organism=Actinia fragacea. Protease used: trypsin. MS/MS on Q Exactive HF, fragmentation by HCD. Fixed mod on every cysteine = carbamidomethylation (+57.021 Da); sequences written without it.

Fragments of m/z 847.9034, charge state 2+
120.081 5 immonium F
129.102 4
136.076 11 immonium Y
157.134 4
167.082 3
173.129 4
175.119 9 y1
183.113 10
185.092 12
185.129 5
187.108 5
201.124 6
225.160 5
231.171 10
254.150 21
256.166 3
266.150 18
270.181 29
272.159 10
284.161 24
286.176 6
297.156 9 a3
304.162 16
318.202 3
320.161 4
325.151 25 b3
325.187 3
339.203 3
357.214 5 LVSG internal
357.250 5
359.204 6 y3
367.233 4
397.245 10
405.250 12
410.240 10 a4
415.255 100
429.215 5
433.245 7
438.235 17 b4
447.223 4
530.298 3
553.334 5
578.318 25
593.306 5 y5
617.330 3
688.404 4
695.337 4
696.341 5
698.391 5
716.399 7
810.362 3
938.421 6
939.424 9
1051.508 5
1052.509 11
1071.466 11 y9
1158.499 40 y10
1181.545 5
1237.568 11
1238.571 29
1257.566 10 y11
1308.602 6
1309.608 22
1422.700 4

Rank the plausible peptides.
[Gln->pyro-Glu]-QNVLVSGCNFYASPR - confident

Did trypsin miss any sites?
It has none.